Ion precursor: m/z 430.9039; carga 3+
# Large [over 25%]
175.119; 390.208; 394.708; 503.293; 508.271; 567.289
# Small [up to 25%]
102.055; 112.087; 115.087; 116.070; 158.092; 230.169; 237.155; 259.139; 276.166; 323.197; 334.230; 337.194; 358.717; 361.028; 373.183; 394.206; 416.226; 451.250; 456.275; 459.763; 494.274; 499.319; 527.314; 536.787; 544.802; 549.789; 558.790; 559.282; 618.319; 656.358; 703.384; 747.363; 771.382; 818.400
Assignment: [+229.1629]-SRAEDLNTR (prob. 99%)
PTMs: a TMT 6/10/11-plex tag on the N-terminus | Elemental formula: C49[13C]4H92N17[15N]O19 | Mass error: +0.6 ppm | Matched intensity: 75% | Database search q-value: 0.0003 | From protein: Transmembrane p24 trafficking protein 7 (TMED7, A0A8V0Y5T8) | Location: 311-319 | Protein's organism: Gallus gallus | Neutral mass: 1289.690 Da
Peak identities:
  102.055 Imm-E
  112.087 Imm-R-NH3
  158.092 y1-NH3
  175.119 y1
  230.169 whole tag
  237.155 b2^2
  259.139 y2-NH3
  276.166 y2
  337.194 b4^2
  373.183 y3-NH3
  390.208 y3
  394.708 b5^2
  451.250 b6^2
  456.275 b2-NH3
  503.293 y4
  508.271 b7^2
  527.314 b3-NH3
  549.789 b8-H2O^2
  558.790 b8^2
  618.319 y5
  656.358 b4-NH3
  747.363 y6
  771.382 b5-NH3
  818.400 y7

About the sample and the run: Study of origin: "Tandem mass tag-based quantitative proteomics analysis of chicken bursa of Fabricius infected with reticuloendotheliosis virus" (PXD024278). Source species: Gallus gallus. The sample: strain: specific-pathogen-free chicken; material: bursa of Fabricius; fraction: 5. Digestion enzyme: trypsin. Fragment spectra were generated by HCD and measured on Q Exactive Plus.